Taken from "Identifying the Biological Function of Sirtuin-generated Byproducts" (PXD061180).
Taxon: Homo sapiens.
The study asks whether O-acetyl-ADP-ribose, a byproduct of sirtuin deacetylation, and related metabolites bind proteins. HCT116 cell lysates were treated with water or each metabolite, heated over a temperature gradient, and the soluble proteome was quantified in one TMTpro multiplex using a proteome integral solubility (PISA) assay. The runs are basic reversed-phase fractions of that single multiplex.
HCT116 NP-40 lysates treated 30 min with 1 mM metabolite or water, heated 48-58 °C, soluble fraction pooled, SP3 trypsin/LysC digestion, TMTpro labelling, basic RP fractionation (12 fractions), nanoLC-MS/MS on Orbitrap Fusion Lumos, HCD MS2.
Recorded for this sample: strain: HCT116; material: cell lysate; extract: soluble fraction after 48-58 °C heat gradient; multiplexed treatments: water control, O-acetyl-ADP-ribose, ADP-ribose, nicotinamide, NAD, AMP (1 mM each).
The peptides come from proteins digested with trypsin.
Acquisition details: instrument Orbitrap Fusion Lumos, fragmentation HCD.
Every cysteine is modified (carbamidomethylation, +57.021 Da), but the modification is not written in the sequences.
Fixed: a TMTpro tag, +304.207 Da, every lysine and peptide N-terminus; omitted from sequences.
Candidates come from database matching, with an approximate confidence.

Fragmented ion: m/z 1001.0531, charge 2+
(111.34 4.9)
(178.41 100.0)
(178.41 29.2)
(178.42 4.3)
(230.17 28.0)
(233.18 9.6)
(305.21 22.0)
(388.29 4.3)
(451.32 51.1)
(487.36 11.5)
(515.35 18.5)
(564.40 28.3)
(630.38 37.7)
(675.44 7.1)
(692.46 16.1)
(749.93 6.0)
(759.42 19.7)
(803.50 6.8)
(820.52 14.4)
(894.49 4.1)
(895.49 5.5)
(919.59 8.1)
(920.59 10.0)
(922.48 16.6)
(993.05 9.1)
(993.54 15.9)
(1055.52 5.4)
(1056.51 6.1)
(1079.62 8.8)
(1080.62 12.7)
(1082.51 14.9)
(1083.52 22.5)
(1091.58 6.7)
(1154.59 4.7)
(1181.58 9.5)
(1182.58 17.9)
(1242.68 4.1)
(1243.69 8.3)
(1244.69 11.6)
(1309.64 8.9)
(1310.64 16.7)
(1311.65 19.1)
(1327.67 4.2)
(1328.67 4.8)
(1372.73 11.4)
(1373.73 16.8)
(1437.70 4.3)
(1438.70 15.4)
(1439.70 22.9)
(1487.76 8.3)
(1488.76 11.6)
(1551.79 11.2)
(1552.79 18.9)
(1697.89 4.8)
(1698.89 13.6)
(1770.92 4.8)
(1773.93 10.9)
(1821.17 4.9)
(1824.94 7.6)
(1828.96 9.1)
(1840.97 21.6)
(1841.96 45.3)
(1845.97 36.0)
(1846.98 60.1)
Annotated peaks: y1 +K at 451.32, y2 +L at 564.40, y3 +Q at 692.46, y4 +Q at 820.52, y5 +V at 919.59, y6 +C at 1079.62, y7 +Y at 1242.68, b2 +PI at 515.35, b3 +D at 630.38, b4 +E at 759.42, b5 +Y at 922.48, b6 +C at 1082.51, b7 +V at 1181.58, b8 +Q at 1309.64, b9 +Q at 1437.70, y3-NH3 at 675.44, y4-NH3 at 803.50, a2 at 487.36, a5 at 894.49, whole tag at 305.21
Rank 1: PIDEYCVQQLK (confidence 0.99)
Mods: only the fixed ones
Theoretical neutral mass: 2000.0898 Da
Share of listed intensity explained: 31%
Bond coverage: 9 of 10
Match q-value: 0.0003
Order taken from the database: P1-I2